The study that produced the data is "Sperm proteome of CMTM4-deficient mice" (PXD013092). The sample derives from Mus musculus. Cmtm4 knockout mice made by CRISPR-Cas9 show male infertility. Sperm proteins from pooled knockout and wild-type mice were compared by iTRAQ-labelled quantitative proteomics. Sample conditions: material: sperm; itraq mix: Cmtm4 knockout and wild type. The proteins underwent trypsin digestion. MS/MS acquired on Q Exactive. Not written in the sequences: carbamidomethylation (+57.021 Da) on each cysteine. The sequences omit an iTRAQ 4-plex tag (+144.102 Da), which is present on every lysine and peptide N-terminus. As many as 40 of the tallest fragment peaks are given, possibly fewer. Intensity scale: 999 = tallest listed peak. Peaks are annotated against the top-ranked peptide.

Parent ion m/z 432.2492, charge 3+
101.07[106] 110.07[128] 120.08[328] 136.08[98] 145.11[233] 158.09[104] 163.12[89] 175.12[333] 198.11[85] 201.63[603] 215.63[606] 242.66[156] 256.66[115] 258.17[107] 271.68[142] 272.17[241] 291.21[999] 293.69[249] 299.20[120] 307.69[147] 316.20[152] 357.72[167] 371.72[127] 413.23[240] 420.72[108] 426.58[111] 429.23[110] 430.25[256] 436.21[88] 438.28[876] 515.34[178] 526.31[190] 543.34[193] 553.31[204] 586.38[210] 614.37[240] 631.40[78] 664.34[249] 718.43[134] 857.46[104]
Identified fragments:
- 291.21: y1 +K
- 438.28: y2 +F
- 553.31: y3 +D
- 430.25: b2 +RE
- 215.63: b2(2+)
- 543.34: b3 +I
- 272.17: b3(2+)
- 614.37: b4 +A
- 307.69: b4(2+)
- 371.72: b5(2+) +Q
- 857.46: b6 +D
- 429.23: b6(2+)
- 664.34: y4-17
- 413.23: b2-17
- 526.31: b3-17
- 420.72: b6-17(2+)
- 515.34: a3
- 586.38: a4
- 426.58: parent-17(3+)
- 101.07: immonium Q
- 120.08: immonium F
- 145.11: cleaved tag
Leading candidate: REIAQDFK
Confidence: 99%
Alternatives: none found
Mods: only the fixed ones
Molecular formula: C52[13C]6H95N15[15N]2O16
Mass error: -2.1 ppm
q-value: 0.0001
Neutral mass: 1293.726 Da
Cleavage: one end was not made by the enzyme